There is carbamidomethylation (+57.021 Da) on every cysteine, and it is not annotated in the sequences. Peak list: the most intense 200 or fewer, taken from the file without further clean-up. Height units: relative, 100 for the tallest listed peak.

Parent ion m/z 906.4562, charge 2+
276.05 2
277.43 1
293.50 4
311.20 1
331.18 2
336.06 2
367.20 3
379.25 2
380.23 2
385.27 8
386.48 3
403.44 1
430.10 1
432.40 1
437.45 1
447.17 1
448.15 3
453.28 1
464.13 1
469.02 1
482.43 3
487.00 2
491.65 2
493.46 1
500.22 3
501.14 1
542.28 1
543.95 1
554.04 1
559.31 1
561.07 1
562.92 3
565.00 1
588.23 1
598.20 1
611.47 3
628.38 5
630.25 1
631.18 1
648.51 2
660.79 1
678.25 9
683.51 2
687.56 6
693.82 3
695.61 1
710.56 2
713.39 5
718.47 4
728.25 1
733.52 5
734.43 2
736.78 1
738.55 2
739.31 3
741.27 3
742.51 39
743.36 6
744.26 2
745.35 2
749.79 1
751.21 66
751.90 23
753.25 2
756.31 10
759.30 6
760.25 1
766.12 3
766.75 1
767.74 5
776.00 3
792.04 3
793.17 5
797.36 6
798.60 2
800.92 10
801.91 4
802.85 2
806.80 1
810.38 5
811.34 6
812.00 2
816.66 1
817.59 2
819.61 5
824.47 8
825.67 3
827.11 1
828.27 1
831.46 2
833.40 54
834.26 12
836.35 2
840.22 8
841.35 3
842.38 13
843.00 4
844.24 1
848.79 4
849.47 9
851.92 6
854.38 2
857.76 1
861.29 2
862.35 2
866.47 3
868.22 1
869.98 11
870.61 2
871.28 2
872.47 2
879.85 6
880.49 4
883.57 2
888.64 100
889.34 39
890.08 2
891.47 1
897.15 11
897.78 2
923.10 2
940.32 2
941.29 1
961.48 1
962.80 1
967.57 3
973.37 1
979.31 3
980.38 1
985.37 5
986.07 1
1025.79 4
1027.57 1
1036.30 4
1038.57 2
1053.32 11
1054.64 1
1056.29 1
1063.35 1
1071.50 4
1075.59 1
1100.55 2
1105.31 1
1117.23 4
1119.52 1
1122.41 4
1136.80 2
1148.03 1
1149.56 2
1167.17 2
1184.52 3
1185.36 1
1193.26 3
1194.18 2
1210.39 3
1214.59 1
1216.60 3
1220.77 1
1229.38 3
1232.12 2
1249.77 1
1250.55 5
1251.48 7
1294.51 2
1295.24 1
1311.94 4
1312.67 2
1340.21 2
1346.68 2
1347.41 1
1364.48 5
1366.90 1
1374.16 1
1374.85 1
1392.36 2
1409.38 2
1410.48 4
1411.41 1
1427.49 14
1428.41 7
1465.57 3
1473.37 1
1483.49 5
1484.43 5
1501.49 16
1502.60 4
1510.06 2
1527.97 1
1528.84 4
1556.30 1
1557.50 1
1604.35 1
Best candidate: NPVHNGHALLMQDTHK - 99%
Mods: none | Precursor mass error: +4.5 ppm | Bonds covered: 13 of 15 | Source protein: Bifunctional 3'-phosphoadenosine 5'-phosphosulfate synthase 1 (Papss1, Q60967) | Location: 422-437 | Measured neutral mass: 1810.898 Da
Peaks accounted for:
385.27	y3
448.15	b4
500.22	y4
501.14	y4 isotope
739.31	b7-NH3
741.27	y6-H2O
742.51	y13-H2O++
751.21	y13++
756.31	b7
759.30	y6
760.25	y6 isotope
800.92	y14++
824.47	b15-H2O++
833.40	b15++
840.22	y15-H2O++
849.47	y15++
872.47	y7
897.15	precursor-H2O++
940.32	b9
941.29	b9 isotope
985.37	y8
1036.30	b10-NH3
1053.32	b10
1184.52	b11
1185.36	b11 isotope
1250.55	y11
1364.48	y12
1410.48	b13-NH3
1411.41	b13-NH3 isotope
1427.49	b13
1428.41	b13 isotope
1483.49	y13-H2O
1501.49	y13
1502.60	y13 isotope

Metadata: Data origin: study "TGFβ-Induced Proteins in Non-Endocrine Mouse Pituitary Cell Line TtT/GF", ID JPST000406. The biological material was derived from Mus musculus. Cleaved with trypsin. MS instrument: LTQ Orbitrap. Fragment tolerance: 0.5 m/z.